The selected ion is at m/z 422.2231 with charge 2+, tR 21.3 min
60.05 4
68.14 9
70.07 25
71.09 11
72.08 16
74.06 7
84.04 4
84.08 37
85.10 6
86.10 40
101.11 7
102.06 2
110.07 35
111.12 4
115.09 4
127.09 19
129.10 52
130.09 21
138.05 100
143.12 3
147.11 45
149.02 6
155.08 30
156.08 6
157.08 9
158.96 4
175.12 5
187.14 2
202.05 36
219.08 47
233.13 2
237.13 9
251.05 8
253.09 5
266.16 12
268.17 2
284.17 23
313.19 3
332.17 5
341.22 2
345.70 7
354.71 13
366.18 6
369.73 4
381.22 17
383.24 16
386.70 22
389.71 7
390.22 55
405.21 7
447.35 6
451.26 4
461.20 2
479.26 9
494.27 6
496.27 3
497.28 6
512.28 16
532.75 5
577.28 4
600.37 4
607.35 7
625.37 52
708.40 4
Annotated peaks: 147.11: y1; 284.17: y2; 383.24: y3; 512.28: y4; 625.37: y5; 313.19: y5(2+); 386.70: y6(2+); 219.08: b2; 332.17: b3; 461.20: b4; 129.10: y1-H2O; 130.09: y1-NH3; 266.16: y2-H2O; 494.27: y4-H2O; 607.35: y5-H2O; 708.40: y6-CH4SO; 354.71: y6-CH4SO(2+); 155.08: b2-CH4SO; 268.17: b3-CH4SO; 496.27: b5-CH4SO; 390.22: precursor-CH4SO(2+); 366.18: internal EVH; 479.26: internal LEVH; 72.08: imm V; 84.04: imm E-H2O; 84.08: imm K-NH3; 86.10: imm L/I; 101.11: imm K; 102.06: imm E; 110.07: imm H
ID: AM[+15.9949]LEVHK
Estimated confidence: 99%
Mods: oxidation on M2
Calculated mass: 842.4320 Da
Precursor error: -0.4 ppm
Protein: Kinesin-like protein KIF11 (KIF11, P52732)
Protein positions: 558-564
Protein's organism: Homo sapiens
Order not shown by the fragments: none

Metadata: Source species: Homo sapiens. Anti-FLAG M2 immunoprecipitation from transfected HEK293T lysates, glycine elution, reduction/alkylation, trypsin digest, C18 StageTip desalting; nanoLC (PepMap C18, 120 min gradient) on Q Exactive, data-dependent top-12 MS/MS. Experimental condition: strain: HEK293T; material: cells (anti-FLAG immunoprecipitate); treatment: empty vector control; time: 48 h after transfection; extract: glycine eluate, trypsin digest. Protein digestion was performed with trypsin. Note that the data were acquired on Q Exactive with HCD fragmentation.